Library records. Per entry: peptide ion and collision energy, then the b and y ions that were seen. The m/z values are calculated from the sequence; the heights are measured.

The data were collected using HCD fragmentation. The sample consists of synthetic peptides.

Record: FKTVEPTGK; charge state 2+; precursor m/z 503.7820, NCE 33
859.488 | 60 [y8];
731.393 | 969 [y7];
630.346 | 210 [y6];
605.329 | 30 [b5];
531.277 | 180 [y5];
476.287 | 10 [b4];
430.248 | 180 [y8(2+)];
402.235 | 999 [y4];
377.218 | 70 [b3];
305.182 | 80 [y3];
276.171 | 260 [b2];
204.134 | 140 [y2];
147.113 | 90 [y1]

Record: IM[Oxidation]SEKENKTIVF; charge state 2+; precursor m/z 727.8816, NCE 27
1194.636 | 140 [y10];
1190.609 | 140 [b10];
1107.604 | 20 [y9];
1077.525 | 80 [b9];
978.562 | 60 [y8];
976.477 | 100 [b8];
850.467 | 30 [y7];
848.382 | 60 [b7];
734.339 | 60 [b6];
721.424 | 40 [y6];
671.340 | 130 [y11(2+)];
645.342 | 999 [b11(2+)];
607.381 | 20 [y5];
605.296 | 30 [b5];
597.822 | 80 [y10(2+)];
595.808 | 719 [b10(2+)];
539.266 | 390 [b9(2+)];
488.742 | 110 [b8(2+)];
479.286 | 10 [y4];
477.201 | 60 [b4];
378.239 | 30 [y3];
348.159 | 50 [b3];
265.155 | 350 [y2];
261.127 | 330 [b2];
166.086 | 50 [y1]

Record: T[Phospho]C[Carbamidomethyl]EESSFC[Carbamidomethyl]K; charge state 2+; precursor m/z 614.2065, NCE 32
1046.392 | 420 [y8];
886.361 | 619 [y7];
757.319 | 999 [y6];
628.276 | 689 [y5];
541.244 | 340 [y4];
523.700 | 150 [y8(2+)];
454.212 | 240 [y3];
342.052 | 20 [b2];
307.143 | 490 [y2];
147.113 | 240 [y1]

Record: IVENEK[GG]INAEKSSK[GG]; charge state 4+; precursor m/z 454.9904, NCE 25
990.521 | 40 [y8];
940.510 | 20 [b7];
877.437 | 200 [y7];
827.426 | 170 [b6];
802.897 | 60 [y12(2+)];
763.394 | 360 [y6];
738.376 | 330 [y11(2+)];
692.357 | 260 [y5];
681.355 | 350 [y10(2+)];
616.833 | 140 [y9(2+)];
585.288 | 140 [b5];
568.623 | 549 [y13(3+)];
563.315 | 240 [y4];
535.601 | 310 [y12(3+)];
495.764 | 180 [y8(2+)];
492.586 | 140 [y11(3+)];
456.245 | 100 [b4];
439.222 | 360 [y7(2+)];
435.220 | 120 [y3];
414.217 | 140 [b6(2+)];
411.558 | 30 [y9(3+)];
382.201 | 270 [y6(2+)];
348.188 | 100 [y2];
346.682 | 50 [y5(2+)];
342.202 | 70 [b3];
261.156 | 160 [y1];
218.114 | 30 [y3(2+)];
213.160 | 999 [b2]

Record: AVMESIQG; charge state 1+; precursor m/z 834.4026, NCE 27
759.371 | 305 [b7];
664.297 | 208 [y6];
631.312 | 569 [b6];
518.228 | 999 [b5];
431.196 | 985 [b4];
404.214 | 264 [y4];
317.182 | 458 [y3];
302.153 | 416 [b3];
204.098 | 583 [y2];
171.113 | 139 [b2]

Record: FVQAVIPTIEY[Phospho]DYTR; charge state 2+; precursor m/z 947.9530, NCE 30
1520.703 | 40 [y12];
1449.666 | 70 [y11];
1350.598 | 260 [y10];
1237.514 | 999 [y9];
1140.461 | 30 [y8];
797.287 | 20 [y5];
658.392 | 30 [b6];
545.308 | 130 [b5];
446.240 | 270 [b4];
439.230 | 40 [y3];
375.203 | 150 [b3];
247.144 | 70 [b2];
175.119 | 30 [y1]

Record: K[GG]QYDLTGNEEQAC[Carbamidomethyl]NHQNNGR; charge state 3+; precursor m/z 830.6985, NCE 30
1198.513 | 100 [y10];
1124.475 | 110 [y19(2+)];
1070.454 | 200 [y9];
1060.446 | 999 [y18(2+)];
999.417 | 130 [y8];
978.914 | 330 [y17(2+)];
921.401 | 270 [y16(2+)];
864.859 | 440 [y15(2+)];
863.426 | 90 [b6];
839.387 | 100 [y7];
814.335 | 270 [y14(2+)];
785.824 | 70 [y13(2+)];
762.378 | 80 [b5];
725.344 | 100 [y6];
649.294 | 70 [b4];
599.760 | 50 [y10(2+)];
588.285 | 220 [y5];
534.267 | 140 [b3];
500.212 | 70 [y8(2+)];
460.226 | 150 [y4];
371.204 | 310 [b2];
363.176 | 40 [y6(2+)];
346.183 | 40 [y3];
232.140 | 50 [y2]